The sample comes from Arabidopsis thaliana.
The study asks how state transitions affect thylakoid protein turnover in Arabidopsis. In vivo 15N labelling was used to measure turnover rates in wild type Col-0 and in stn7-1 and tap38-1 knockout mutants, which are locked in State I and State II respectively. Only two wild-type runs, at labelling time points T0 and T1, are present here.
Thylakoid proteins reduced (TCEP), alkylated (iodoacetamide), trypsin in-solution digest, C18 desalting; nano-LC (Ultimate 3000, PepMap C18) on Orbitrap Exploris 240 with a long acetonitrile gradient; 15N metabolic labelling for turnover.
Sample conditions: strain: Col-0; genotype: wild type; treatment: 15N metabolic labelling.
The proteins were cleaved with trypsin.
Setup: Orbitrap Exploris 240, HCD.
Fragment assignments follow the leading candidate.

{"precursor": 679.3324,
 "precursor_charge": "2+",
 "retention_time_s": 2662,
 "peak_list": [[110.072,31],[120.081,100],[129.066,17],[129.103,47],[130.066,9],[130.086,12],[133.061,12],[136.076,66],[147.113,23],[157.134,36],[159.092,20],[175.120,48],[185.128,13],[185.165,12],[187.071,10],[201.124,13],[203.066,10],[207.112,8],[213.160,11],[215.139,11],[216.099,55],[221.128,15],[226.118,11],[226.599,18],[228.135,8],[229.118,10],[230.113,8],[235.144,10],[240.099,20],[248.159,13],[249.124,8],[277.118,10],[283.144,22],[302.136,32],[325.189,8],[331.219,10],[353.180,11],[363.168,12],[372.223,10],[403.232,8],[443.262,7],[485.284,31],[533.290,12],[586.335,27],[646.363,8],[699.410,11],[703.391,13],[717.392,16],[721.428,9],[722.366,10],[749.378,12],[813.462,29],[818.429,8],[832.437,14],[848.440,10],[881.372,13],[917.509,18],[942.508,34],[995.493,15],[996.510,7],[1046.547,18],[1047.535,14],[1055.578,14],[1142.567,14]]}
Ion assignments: 147.113 [y1 +K], 248.159 [y2 +T], 533.290 [y5 +GLN(deam)], 703.391 [y7 +GI], 832.437 [y8 +E], 1142.567 [y10 +FY], 216.099 [b2 +TN], 363.168 [b3 +F], 995.493 [b9], 129.103 [y1-H2O], 130.086 [y1-NH3], 228.135 [internal-GIG], 120.081 [immonium F], 136.076 [immonium Y]
Potential peptides:
  TNFYEGIGLN(deam)TK: 95%
Chemical formula: C61H92N14O21
Precursor mass error: -4.3 ppm
Intensity explained: 35%
Cleavages seen: 8 of 11
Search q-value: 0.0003
Order not fixed by the main ion series: T1-N2, G6-I7, G8-L9